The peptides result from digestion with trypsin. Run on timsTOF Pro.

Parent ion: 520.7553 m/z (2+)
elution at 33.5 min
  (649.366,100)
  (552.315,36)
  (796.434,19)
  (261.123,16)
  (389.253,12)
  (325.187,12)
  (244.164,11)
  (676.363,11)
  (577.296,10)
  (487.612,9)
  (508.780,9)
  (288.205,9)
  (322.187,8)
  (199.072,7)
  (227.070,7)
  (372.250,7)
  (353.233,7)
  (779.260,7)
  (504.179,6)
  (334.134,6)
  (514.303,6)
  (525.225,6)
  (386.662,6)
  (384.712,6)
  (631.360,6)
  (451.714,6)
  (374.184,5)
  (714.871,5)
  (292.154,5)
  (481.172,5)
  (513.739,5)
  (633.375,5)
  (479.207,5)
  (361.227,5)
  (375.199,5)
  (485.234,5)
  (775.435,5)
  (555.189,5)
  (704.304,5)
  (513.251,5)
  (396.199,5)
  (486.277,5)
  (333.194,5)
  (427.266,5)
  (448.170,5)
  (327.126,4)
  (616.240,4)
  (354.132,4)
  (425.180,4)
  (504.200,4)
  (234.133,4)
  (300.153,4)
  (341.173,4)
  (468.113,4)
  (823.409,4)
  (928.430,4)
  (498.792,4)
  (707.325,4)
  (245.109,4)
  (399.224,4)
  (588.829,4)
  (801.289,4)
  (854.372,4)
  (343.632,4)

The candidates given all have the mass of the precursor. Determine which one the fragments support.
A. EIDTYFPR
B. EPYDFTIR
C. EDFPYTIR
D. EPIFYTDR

C = EDFPYTIR. How many b and y ions does each candidate match? 0 for A, 2 for B, 6 for C and 0 for D.

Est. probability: 0.99
Peaks accounted for:
- 649.37: y5
- 552.32: y4
- 796.43: y6
- 389.25: y3
- 325.19: y5 2+
- 288.21: y2
- 227.07: b2-H2O
- 631.36: y5-H2O